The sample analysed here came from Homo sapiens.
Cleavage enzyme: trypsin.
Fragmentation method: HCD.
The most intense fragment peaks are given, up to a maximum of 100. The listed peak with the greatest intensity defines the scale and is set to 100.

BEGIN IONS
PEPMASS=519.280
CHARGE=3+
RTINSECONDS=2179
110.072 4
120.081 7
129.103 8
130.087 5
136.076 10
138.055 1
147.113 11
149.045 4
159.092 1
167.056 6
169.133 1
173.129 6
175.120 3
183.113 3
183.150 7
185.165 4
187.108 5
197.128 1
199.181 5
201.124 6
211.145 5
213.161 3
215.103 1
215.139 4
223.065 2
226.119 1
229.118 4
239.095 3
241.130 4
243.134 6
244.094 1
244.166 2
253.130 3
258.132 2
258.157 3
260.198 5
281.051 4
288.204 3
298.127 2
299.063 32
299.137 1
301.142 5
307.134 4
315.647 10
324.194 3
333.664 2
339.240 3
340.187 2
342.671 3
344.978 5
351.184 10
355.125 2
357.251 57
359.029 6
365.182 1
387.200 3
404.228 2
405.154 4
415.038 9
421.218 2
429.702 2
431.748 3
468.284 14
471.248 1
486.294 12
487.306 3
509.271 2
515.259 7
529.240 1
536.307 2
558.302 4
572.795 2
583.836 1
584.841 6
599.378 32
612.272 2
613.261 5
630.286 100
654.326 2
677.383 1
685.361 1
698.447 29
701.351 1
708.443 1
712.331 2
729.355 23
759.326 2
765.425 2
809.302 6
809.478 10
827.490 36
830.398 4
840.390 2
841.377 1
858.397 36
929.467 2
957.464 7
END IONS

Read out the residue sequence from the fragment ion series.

The precursor ion (m/z 519.280, charge 3+) has a neutral mass of 1554.818 Da.

The y ions, taken from the C-terminus, build up from water plus a proton (19.018):
y1 147.113: +128.095 = K
y2 260.198: +113.085 = L/I
y3 357.251: +97.053 = P
y4 486.294: +129.043 = E
y5 599.378: +113.084 = L/I
y6 698.447: +99.069 = V
y7 827.490: +129.043 = E
Last y ion to whole peptide (MH+): 728.34 = a gap, not read here

b series from the N-terminal end, starting value H+ (1.007):
b2 258.157: +257.150 = a gap (could be E + K, or R + T, in either order)
b3 387.200: +129.043 = E
b4 515.259: +128.059 = Q
b5 630.286: +115.027 = D
b6 729.355: +99.069 = V
b7 858.397: +129.042 = E
b8 957.464: +99.067 = V

What the steps support is [257.150]EQDVEVLEPLK; they leave the rest open. I and L are not distinguished.

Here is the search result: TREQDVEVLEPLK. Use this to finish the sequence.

257.150 = TR (calculated 257.149)
The peptide's calculated mass is 1554.825 Da.

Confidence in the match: 90%
Identified fragments: 129.103 (y_1-H2O), 130.087 (y_1-NH3), 147.113 (y_1), 183.150 (int. PL-CO), 185.165 (int. VL-CO), 187.108 (int. DV-CO), 201.124 (int. VE-CO), 211.145 (int. PL), 213.161 (int. VL), 215.103 (int. DV), 215.139 (int. LE-CO), 229.118 (int. VE), 241.130 (b_2-NH3), 243.134 (int. LE), 244.094 (int. QD), 258.132 (b_4 2+), 258.157 (b_2), 260.198 (y_2), 307.134 (b_5-NH3 2+), 315.647 (b_5 2+), 339.240 (y_3-H2O), 340.187 (int. LEP), 357.251 (y_3), 365.182 (b_6 2+), 387.200 (b_3), 429.702 (b_7 2+), 468.284 (y_4-H2O), 471.248 (int. EVLE), 486.294 (y_4), 515.259 (b_4), 529.240 (int. REQD), 599.378 (y_5), 612.272 (b_5-H2O), 613.261 (b_5-NH3), 630.286 (b_5), 698.447 (y_6), 712.331 (b_6-NH3), 729.355 (b_6), 809.478 (y_7-H2O), 827.490 (y_7), 830.398 (a_7), 840.390 (b_7-H2O), 841.377 (b_7-NH3), 858.397 (b_7), 929.467 (a_8), 957.464 (b_8)